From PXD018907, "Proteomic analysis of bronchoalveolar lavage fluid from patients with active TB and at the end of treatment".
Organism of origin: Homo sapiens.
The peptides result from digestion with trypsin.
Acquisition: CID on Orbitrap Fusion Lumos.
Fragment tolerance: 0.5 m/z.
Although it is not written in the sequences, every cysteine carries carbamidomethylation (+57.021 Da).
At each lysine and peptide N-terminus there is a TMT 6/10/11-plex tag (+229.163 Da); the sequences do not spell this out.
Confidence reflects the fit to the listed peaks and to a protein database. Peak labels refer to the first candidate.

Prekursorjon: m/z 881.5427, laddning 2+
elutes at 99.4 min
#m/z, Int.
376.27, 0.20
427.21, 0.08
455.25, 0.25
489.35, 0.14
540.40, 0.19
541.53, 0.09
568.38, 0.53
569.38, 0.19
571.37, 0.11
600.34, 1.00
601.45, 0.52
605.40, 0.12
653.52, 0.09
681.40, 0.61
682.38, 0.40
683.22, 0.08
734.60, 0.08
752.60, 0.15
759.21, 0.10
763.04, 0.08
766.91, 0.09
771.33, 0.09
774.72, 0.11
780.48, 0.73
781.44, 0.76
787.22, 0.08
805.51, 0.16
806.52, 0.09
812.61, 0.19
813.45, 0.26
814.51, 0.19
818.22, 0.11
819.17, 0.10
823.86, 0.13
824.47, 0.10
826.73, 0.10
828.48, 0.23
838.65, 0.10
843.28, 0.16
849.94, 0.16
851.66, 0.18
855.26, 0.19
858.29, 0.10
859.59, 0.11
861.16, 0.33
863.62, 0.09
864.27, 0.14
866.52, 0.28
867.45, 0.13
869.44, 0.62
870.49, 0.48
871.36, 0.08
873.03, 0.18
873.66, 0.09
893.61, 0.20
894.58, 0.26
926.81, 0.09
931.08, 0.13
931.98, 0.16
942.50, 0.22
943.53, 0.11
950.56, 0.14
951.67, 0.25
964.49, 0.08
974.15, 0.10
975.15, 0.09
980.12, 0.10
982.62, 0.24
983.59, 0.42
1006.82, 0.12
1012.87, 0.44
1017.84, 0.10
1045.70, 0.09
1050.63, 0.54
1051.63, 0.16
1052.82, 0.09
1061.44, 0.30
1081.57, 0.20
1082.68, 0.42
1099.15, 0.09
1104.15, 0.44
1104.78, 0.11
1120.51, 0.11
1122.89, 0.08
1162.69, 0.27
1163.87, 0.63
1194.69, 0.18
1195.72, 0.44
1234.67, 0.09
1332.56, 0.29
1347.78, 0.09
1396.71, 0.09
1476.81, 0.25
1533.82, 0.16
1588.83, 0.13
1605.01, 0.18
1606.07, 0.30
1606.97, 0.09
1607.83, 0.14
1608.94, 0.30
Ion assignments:
  600.34 y5
  869.44 y8
  982.62 y9
  1081.57 y10
  1194.69 y11
  455.25 b3
  568.38 b4
  681.40 b5
  780.48 b6
  893.61 b7
  950.56 b8
  1162.69 b10
  964.49 y9-H2O
  427.21 a3
  540.40 a4
  653.52 a5
  569.38 b4 iso1
  601.45 y5 iso1
ID: GPALLVLGPDAIQLR (firm)
Modifications: only the fixed ones; Precursor error: -0.4 ppm; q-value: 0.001; From protein: Docking protein 3 (DOK3, Q7L591); Taxon: Homo sapiens; Measured neutral mass: 1761.071 Da; Order not shown by the fragments: G1-A3, P9-D10, A11-R15